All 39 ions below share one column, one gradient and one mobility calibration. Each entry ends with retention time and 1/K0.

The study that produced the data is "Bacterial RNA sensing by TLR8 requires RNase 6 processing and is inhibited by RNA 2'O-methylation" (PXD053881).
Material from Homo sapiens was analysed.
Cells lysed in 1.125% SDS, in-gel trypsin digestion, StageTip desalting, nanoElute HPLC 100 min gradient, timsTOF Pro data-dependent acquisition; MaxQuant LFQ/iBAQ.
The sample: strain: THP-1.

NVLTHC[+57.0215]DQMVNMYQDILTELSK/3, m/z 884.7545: 88.9 min, 1/K0 0.981
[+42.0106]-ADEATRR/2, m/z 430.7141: 6.2 min, 1/K0 0.753
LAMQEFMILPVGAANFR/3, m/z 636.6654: 93.4 min, 1/K0 0.941
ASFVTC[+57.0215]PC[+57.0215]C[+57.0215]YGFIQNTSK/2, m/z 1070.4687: 65.9 min, 1/K0 1.215
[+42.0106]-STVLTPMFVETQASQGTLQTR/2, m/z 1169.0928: 80.1 min, 1/K0 1.285
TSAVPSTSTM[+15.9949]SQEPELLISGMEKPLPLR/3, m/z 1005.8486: 74.9 min, 1/K0 1.161
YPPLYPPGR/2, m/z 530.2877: 38.6 min, 1/K0 0.863
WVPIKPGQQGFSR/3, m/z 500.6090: 38.1 min, 1/K0 0.829
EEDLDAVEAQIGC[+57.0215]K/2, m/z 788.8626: 56.2 min, 1/K0 1.017
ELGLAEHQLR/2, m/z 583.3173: 24.8 min, 1/K0 0.924
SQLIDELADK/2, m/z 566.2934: 48.0 min, 1/K0 0.885
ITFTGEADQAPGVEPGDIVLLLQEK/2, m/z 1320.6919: 89.3 min, 1/K0 1.325
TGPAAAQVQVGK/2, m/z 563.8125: 14.5 min, 1/K0 0.867
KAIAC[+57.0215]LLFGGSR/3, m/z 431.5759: 52.6 min, 1/K0 0.738
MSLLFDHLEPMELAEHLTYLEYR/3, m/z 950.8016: 90.4 min, 1/K0 1.051
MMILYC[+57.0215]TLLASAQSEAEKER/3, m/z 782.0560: 82.1 min, 1/K0 1.044
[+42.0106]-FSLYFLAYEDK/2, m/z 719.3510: 92.3 min, 1/K0 1.004
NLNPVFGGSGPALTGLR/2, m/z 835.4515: 71.9 min, 1/K0 1.063
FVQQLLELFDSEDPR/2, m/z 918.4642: 90.4 min, 1/K0 1.106
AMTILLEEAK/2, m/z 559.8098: 54.3 min, 1/K0 0.906
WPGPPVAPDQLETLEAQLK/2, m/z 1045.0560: 85.7 min, 1/K0 1.229
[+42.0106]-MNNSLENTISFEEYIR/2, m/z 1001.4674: 88.4 min, 1/K0 1.189
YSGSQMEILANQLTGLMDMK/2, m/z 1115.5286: 91.5 min, 1/K0 1.231
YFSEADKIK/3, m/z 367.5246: 16.7 min, 1/K0 0.753
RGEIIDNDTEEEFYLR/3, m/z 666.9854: 58.0 min, 1/K0 0.865
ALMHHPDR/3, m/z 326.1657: 2.8 min, 1/K0 0.666
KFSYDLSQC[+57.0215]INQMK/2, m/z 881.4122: 57.9 min, 1/K0 1.087
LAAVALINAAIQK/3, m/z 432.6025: 75.6 min, 1/K0 0.790
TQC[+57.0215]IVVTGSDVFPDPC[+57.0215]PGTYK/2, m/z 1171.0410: 70.0 min, 1/K0 1.253
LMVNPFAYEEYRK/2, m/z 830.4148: 63.3 min, 1/K0 1.084
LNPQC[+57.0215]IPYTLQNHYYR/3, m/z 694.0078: 58.0 min, 1/K0 0.893
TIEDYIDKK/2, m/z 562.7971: 27.5 min, 1/K0 0.882
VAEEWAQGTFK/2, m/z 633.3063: 40.8 min, 1/K0 0.923
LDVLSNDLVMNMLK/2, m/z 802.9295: 88.0 min, 1/K0 1.056
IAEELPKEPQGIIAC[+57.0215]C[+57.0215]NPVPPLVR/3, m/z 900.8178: 72.7 min, 1/K0 0.993
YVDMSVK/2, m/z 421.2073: 17.0 min, 1/K0 0.766
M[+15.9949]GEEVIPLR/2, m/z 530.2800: 36.7 min, 1/K0 0.838
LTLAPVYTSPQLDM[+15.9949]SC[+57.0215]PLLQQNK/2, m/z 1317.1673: 78.3 min, 1/K0 1.343
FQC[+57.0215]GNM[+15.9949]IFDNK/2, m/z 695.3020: 34.0 min, 1/K0 0.965